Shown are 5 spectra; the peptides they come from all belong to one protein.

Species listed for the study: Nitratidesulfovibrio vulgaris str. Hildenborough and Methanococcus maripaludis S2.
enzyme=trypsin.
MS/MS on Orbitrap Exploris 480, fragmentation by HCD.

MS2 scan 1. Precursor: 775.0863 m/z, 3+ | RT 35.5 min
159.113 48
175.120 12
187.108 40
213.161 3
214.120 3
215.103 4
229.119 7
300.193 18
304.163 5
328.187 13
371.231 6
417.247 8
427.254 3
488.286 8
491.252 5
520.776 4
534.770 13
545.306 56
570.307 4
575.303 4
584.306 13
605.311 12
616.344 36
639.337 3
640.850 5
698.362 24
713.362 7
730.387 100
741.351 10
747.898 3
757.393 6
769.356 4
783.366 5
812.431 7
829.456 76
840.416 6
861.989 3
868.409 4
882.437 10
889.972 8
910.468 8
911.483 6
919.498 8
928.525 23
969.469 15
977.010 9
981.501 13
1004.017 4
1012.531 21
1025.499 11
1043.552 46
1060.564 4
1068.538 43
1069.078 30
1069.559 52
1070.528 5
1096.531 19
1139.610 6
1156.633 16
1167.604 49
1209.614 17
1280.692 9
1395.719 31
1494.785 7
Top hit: SVLADDRPDVVIDVVNAGALER
How sure: 0.99
Fragment matches:
159.113 48 a2
175.120 12 y1
187.108 40 b2
213.161 3 internal VL
214.120 3 internal VN
215.103 4 internal DV
229.119 7 internal ID
300.193 18 b3
304.163 5 y2
328.187 13 internal VID
371.231 6 b4
417.247 8 y3
427.254 3 internal DVVI
488.286 8 y4
491.252 5 ?
520.776 4 ?
534.770 13 b10++
545.306 56 y5
570.307 4 y11-NH3++
575.303 4 b11-H2O++
584.306 13 b11++
605.311 12 ?
616.344 36 y6
639.337 3 internal PDVVID
640.850 5 b12++
698.362 24 b13++
713.362 7 y7-NH3
730.387 100 y7
741.351 10 ?
747.898 3 b14++
757.393 6 b7
769.356 4 ?
783.366 5 ?
812.431 7 y8-NH3
829.456 76 y8
840.416 6 ?
861.989 3 y16++
868.409 4 ?
882.437 10 ?
889.972 8 b17++
910.468 8 ?
911.483 6 ?
919.498 8 y17++
928.525 23 y9
969.469 15 b9
977.010 9 y18++
981.501 13 ?
1004.017 4 y19-NH3++
1012.531 21 y19++
1025.499 11 ?
1043.552 46 y10
1060.564 4 y20-NH3++
1068.538 43 b10
1069.078 30 y20++
1069.559 52 ?
1070.528 5 ?
1096.531 19 ?
1139.610 6 y11-NH3
1156.633 16 y11
1167.604 49 b11
1209.614 17 ?
1280.692 9 b12
1395.719 31 b13
1494.785 7 b14

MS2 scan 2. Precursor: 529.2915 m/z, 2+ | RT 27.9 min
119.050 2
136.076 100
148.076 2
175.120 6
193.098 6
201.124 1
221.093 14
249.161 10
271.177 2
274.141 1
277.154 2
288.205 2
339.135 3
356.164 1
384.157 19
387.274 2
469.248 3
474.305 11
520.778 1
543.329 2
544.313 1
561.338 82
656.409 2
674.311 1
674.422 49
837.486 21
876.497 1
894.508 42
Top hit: YGYISSVLR
How sure: 0.99
Fragment matches:
119.050 2 ?
136.076 100 Y immonium
148.076 2 ?
175.120 6 y1
193.098 6 a2
201.124 1 internal IS
221.093 14 b2
249.161 10 internal YI-CO
271.177 2 y2-NH3
274.141 1 internal SSV
277.154 2 internal YI
288.205 2 y2
339.135 3 ?
356.164 1 a3
384.157 19 b3
387.274 2 y3
469.248 3 ?
474.305 11 y4
520.778 1 precursor-NH3++
543.329 2 y5-H2O
544.313 1 y5-NH3
561.338 82 y5
656.409 2 y6-H2O
674.311 1 ?
674.422 49 y6
837.486 21 y7
876.497 1 y8-H2O
894.508 42 y8

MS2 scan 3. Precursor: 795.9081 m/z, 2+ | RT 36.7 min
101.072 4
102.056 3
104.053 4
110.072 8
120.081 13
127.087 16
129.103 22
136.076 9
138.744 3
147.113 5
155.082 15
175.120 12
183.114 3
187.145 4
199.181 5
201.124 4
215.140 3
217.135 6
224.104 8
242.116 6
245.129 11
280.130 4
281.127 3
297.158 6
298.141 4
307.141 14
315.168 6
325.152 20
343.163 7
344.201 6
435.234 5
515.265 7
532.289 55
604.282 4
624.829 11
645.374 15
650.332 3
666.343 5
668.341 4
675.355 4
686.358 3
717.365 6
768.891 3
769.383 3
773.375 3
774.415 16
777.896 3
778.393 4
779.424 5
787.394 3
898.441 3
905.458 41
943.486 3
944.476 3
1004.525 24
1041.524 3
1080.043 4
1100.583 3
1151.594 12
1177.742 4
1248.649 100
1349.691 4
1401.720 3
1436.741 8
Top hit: GPSTPFVMELPPYR
How sure: 0.99
Fragment matches:
101.072 4 ?
102.056 3 E immonium
104.053 4 M immonium
110.072 8 ?
120.081 13 F immonium
127.087 16 a2
129.103 22 ?
136.076 9 Y immonium
138.744 3 ?
147.113 5 ?
155.082 15 b2
175.120 12 y1
183.114 3 ?
187.145 4 ?
199.181 5 ?
201.124 4 ?
215.140 3 ?
217.135 6 internal PF-CO
224.104 8 b3-H2O
242.116 6 b3
245.129 11 internal PF
280.130 4 ?
281.127 3 ?
297.158 6 ?
298.141 4 ?
307.141 14 ?
315.168 6 a4
325.152 20 b4-H2O
343.163 7 b4
344.201 6 internal PFV
435.234 5 y3
515.265 7 y4-NH3
532.289 55 y4
604.282 4 internal PFVME
624.829 11 y10++
645.374 15 y5
650.332 3 ?
666.343 5 y11-H2O++
668.341 4 b7-H2O
675.355 4 y11++
686.358 3 b7
717.365 6 internal PFVMEL
768.891 3 ?
769.383 3 ?
773.375 3 ?
774.415 16 y6
777.896 3 ?
778.393 4 ?
779.424 5 ?
787.394 3 precursor-NH3++
898.441 3 ?
905.458 41 y7
943.486 3 ?
944.476 3 ?
1004.525 24 y8
1041.524 3 b10-H2O
1080.043 4 ?
1100.583 3 ?
1151.594 12 y9
1177.742 4 ?
1248.649 100 y10
1349.691 4 y11
1401.720 3 ?
1436.741 8 y12

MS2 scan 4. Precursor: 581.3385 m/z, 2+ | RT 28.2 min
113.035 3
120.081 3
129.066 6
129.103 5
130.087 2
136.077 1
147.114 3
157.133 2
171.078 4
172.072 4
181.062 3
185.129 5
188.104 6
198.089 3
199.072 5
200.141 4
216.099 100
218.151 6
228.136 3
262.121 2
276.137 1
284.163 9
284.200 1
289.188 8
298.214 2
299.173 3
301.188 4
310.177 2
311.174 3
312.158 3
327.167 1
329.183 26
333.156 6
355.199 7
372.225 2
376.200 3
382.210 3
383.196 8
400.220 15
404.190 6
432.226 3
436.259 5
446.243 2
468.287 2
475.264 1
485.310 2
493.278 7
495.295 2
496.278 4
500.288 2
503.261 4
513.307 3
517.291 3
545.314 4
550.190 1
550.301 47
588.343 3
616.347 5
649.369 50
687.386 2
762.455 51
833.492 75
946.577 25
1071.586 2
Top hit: TNIALVGGFAAK
How sure: 0.99
Fragment matches:
113.035 3 ?
120.081 3 F immonium
129.066 6 ?
129.103 5 y1-H2O
130.087 2 y1-NH3
136.077 1 ?
147.114 3 y1
157.133 2 internal IA-CO
171.078 4 ?
172.072 4 ?
181.062 3 ?
185.129 5 internal IA
188.104 6 a2
198.089 3 b2-H2O
199.072 5 b2-NH3
200.141 4 y2-H2O
216.099 100 b2
218.151 6 y2
228.136 3 internal NI
262.121 2 internal GGF
276.137 1 internal GFA
284.163 9 ?
284.200 1 internal ALV
289.188 8 y3
298.214 2 internal IAL
299.173 3 internal NIA
301.188 4 a3
310.177 2 ?
311.174 3 b3-H2O
312.158 3 b3-NH3
327.167 1 ?
329.183 26 b3
333.156 6 internal GGFA
355.199 7 ?
372.225 2 a4
376.200 3 ?
382.210 3 b4-H2O
383.196 8 b4-NH3
400.220 15 b4
404.190 6 ?
432.226 3 ?
436.259 5 y4
446.243 2 ?
468.287 2 ?
475.264 1 ?
485.310 2 a5
493.278 7 y5
495.295 2 b5-H2O
496.278 4 b5-NH3
500.288 2 ?
503.261 4 ?
513.307 3 b5
517.291 3 ?
545.314 4 ?
550.190 1 ?
550.301 47 y6
588.343 3 ?
616.347 5 ?
649.369 50 y7
687.386 2 ?
762.455 51 y8
833.492 75 y9
946.577 25 y10
1071.586 2 ?

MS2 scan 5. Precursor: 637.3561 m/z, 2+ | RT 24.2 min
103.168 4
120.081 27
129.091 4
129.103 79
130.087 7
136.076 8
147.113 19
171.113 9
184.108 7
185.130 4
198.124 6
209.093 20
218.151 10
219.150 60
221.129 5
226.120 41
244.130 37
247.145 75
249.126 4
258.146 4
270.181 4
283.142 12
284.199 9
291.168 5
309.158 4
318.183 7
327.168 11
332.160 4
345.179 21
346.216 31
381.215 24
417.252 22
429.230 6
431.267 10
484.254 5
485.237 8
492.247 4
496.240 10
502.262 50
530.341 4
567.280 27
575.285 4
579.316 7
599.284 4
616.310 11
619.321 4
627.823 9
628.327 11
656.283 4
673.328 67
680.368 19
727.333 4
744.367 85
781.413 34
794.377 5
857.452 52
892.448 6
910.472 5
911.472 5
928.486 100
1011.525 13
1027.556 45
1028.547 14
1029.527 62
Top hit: FVVALAGNPNSGK
How sure: 0.99
Fragment matches:
103.168 4 ?
120.081 27 F immonium
129.091 4 ?
129.103 79 y1-H2O
130.087 7 y1-NH3
136.076 8 ?
147.113 19 y1
171.113 9 internal VA
184.108 7 ?
185.130 4 internal AL
198.124 6 ?
209.093 20 ?
218.151 10 ?
219.150 60 a2
221.129 5 ?
226.120 41 ?
244.130 37 ?
247.145 75 b2
249.126 4 ?
258.146 4 ?
270.181 4 internal VVA
283.142 12 ?
284.199 9 internal VAL
291.168 5 y3
309.158 4 ?
318.183 7 ?
327.168 11 ?
332.160 4 ?
345.179 21 ?
346.216 31 b3
381.215 24 ?
417.252 22 b4
429.230 6 y9++
431.267 10 ?
484.254 5 y5-H2O
485.237 8 y5-NH3
492.247 4 ?
496.240 10 ?
502.262 50 y5
530.341 4 b5
567.280 27 ?
575.285 4 ?
579.316 7 ?
599.284 4 y6-NH3
616.310 11 y6
619.321 4 ?
627.823 9 ?
628.327 11 ?
656.283 4 ?
673.328 67 y7
680.368 19 ?
727.333 4 y8-NH3
744.367 85 y8
781.413 34 ?
794.377 5 ?
857.452 52 y9
892.448 6 ?
910.472 5 y10-H2O
911.472 5 y10-NH3
928.486 100 y10
1011.525 13 ?
1027.556 45 y11
1028.547 14 ?
1029.527 62 ?
Likely interfering peptide: DKTFTIADYAK (2+), giving y2 218.151, b2 244.130, b3 345.179, y3 381.215, b4 492.247, y4 496.240, y5 567.280, y6 680.368, y7 781.413, b8 892.448, y9 1029.527

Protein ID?
Ferrous iron transport protein B (feoB, Q728N2, Nitratidesulfovibrio vulgaris).

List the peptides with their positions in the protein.
FVVALAGNPNSGK (5-17), SVLADDRPDVVIDVVNAGALER (76-97), YGYISSVLR (263-271), GPSTPFVMELPPYR (496-509), TNIALVGGFAAK (624-635).

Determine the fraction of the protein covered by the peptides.
10%, that is 70 of 732 residues.